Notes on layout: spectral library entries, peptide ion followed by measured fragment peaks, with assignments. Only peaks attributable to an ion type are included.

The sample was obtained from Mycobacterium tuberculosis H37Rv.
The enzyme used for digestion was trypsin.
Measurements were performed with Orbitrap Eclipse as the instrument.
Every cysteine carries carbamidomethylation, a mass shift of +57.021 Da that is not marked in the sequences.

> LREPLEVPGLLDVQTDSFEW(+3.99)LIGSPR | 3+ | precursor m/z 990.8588
120.080 (88) [imm(F)]
155.081 (85) [internal-PG]
175.119 (76) [y1]
268.166 (147) [internal-PGL]
272.172 (207) [y2]
328.188 (70) [internal-LDV]
359.204 (156) [y3]
381.251 (59) [internal-PGLL]
416.226 (583) [y4]
496.279 (483) [internal-PGLLD]
529.311 (359) [y5]
552.828 (78) [b10++]
595.347 (84) [internal-PGLLDV]
609.372 (85) [b5]
642.394 (141) [y6]
666.884 (68) [b12++]
738.417 (523) [b6]
809.491 (169) [a7]
832.470 (235) [y7]
837.486 (999) [b7]
961.513 (318) [y8]
1076.642 (79) [a10]
1104.645 (223) [b10]
1108.581 (186) [y9]
1195.614 (252) [y10]
1217.727 (129) [b11]
1310.643 (262) [y11]
1332.758 (375) [b12]
1411.693 (300) [y12]
1431.823 (102) [b13]
1539.748 (82) [y13]
Certainty: probable, 90%

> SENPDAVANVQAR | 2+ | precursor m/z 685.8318
175.119 (236) [y1]
185.093 (82) [internal-PD-CO]
189.087 (274) [a2]
213.087 (190) [internal-PD]
217.082 (295) [b2]
246.157 (68) [y2]
284.125 (285) [internal-PDA]
331.127 (86) [b3]
357.185 (74) [y3-NH3]
374.215 (103) [y3]
383.193 (65) [internal-PDAV]
473.285 (94) [y4]
520.780 (95) [y10++]
587.328 (221) [y5]
658.366 (999) [y6]
757.434 (498) [y7]
828.471 (676) [y8]
943.497 (337) [y9]
1040.550 (874) [y10]
Certainty: probable, 90%